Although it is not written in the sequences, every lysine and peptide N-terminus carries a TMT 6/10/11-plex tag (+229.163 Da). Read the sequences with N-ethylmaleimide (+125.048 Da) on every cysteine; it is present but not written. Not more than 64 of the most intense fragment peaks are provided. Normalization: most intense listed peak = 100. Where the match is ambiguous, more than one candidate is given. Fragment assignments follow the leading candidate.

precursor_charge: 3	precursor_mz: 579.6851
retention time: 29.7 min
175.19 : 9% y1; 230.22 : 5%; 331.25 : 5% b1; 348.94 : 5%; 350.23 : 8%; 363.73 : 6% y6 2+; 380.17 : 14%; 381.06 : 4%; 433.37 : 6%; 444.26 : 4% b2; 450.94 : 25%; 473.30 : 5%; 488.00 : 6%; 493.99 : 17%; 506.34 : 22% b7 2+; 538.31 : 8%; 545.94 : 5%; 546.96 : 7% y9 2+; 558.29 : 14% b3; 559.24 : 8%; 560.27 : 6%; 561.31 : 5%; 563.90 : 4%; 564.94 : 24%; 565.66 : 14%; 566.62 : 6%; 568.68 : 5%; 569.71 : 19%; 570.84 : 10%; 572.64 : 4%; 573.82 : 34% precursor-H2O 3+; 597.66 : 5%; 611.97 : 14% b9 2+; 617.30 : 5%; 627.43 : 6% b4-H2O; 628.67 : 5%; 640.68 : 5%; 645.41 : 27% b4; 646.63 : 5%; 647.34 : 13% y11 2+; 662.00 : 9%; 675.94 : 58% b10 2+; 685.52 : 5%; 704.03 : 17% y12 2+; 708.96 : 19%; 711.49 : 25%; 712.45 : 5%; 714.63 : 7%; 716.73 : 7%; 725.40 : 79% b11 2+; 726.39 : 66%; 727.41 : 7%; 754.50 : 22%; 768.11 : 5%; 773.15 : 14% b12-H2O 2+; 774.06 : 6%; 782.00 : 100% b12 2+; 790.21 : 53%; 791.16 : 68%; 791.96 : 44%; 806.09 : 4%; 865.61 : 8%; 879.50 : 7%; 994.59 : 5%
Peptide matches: {"TINSPLRPNQVIR": "almost certain"}
Modifications: only the fixed ones
Formula: C73[13C]4H134N23[15N]O21
Mass error: +4.3 ppm
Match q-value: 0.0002
Order taken from the database: P5-R7, P8-N9

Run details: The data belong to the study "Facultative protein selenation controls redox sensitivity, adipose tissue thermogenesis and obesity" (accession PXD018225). The sample was prepared from Mus musculus. Protease used: trypsin. How were the spectra acquired? On LTQ Orbitrap Velos, using CID. MS2 resolution: low (0.5 m/z tolerance).